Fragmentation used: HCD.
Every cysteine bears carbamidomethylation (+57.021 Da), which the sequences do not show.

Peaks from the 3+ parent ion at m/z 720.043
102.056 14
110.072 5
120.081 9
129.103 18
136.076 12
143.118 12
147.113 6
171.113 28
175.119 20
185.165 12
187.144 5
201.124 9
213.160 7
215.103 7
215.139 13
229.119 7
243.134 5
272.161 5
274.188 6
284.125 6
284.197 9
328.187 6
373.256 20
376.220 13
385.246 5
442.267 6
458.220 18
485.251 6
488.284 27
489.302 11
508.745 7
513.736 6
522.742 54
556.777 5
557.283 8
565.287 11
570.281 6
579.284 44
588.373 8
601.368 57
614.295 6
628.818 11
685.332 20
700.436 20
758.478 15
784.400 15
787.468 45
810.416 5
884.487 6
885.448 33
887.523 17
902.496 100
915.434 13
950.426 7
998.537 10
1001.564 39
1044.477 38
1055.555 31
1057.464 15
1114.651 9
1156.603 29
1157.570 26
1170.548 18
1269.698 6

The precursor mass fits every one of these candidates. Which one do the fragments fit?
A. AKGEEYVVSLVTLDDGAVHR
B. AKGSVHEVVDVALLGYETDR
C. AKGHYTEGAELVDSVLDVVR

C

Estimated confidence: 99%
Ion assignments: y(1) at 175.119, y(2) at 274.188, y(3) at 373.256, y(4) at 488.284, y(5) at 601.368, y(6) at 700.436, y(7) at 787.468, y(8) at 902.496, y(9) at 1001.564, y(10) at 1114.651, b(5) at 557.283, b(9) at 915.434, b(9)++ at 458.220, b(10) at 1044.477, b(10)++ at 522.742, b(11) at 1157.570, b(11)++ at 579.284, b(12)++ at 628.818, y(8)-H2O at 884.487, b(10)-H2O++ at 513.736, b(11)-H2O++ at 570.281, int LV-CO at 185.165, int LD-CO at 201.124, int LV at 213.160, int VD at 215.103, int EL-CO at 215.139, int LD at 229.119, int EL at 243.134, int LVD at 328.187, imm(E) at 102.056, imm(H) at 110.072, imm(Y) at 136.076